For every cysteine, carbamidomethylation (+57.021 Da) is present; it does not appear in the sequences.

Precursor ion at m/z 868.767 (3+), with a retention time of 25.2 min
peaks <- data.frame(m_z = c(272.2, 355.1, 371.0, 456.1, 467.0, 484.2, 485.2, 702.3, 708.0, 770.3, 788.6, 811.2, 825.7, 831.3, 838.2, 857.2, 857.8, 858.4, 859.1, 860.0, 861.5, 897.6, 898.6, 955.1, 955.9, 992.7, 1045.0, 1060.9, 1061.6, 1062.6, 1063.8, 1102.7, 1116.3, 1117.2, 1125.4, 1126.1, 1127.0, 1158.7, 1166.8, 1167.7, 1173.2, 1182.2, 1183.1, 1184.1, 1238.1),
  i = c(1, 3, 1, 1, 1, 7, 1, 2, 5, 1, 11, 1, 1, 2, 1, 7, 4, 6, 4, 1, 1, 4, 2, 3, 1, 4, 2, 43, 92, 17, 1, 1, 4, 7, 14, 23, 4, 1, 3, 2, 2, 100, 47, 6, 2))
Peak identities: y15^2 = 897.6, y16^2 = 955.1, y18^2 = 1060.9, y18^3 = 708.0, y20^2 = 1182.2, b3 = 355.1, b4 = 484.2, b20^2 = 1166.8, y13^2 or y20^3 = 788.6, y19^2 or y9 = 1125.4, b4 isotope = 485.2
Interpretation: LQLEPDDAFGDYDQELIKIEPR (very strong)
Modified residues: none | Calculated mass: 2603.2755 Da | Intensity explained: 43% | Cleavages seen: 6 of 21 | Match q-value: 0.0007 | Observed mass: 2603.279 Da | Order taken from the database: L1-Q2, P5-D6, A8-E20, P21-R22

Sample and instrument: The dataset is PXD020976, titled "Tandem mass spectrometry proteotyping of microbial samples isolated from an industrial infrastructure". Microbial isolates from water of two industrial radionuclide storage pools were cultured and identified by tandem mass spectrometry proteotyping (phylopeptidomics). Each isolate proteome was analysed to determine its taxonomy, with no experimental comparison between conditions. Digest: trypsin. Tandem mass spectra were obtained on LTQ Orbitrap. Fragment masses are of low resolution, good to about 0.5 m/z.